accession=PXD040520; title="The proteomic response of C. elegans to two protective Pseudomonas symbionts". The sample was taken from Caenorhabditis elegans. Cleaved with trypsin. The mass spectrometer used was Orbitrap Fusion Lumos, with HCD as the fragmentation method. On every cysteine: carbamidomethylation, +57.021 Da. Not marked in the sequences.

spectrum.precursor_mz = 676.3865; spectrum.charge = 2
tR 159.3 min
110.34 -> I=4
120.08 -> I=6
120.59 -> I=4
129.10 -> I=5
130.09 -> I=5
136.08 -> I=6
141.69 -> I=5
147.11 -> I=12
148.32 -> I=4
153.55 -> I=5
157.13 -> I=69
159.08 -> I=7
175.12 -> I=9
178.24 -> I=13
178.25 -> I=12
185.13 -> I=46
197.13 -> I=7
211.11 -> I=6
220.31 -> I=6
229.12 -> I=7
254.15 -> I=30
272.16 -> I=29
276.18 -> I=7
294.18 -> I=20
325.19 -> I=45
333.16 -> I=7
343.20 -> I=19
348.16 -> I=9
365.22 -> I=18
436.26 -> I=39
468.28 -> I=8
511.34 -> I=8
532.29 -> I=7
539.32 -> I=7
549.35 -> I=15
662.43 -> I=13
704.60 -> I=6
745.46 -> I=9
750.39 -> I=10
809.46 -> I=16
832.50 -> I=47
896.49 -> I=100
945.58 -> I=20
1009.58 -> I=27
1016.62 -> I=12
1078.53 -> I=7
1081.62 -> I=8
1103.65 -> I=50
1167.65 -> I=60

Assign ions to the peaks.
y1 +K	147.11
y2 +F	294.18
y3 +A	365.22
y4 +A	436.26
y5 +L	549.35
y6 +L	662.43
y7 +M[+15.9949]	809.46
y8 +S	896.49
y9 +I	1009.58
y11 +SA	1167.65
b2 +AI	185.13
b3 +S	272.16
b4 +A	343.20
y1-H2O	129.10
y1-NH3	130.09
y8-CH4SO	832.50
y9-CH4SO	945.58
y10-CH4SO	1016.62
y11-CH4SO	1103.65
b3-H2O	254.15
b4-H2O	325.19
a2	157.13
SA internal	159.08
ISM[+15.9949] internal	348.16
immonium F	120.08

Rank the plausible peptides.
AISAISM[+15.9949]LLAAFK (99%)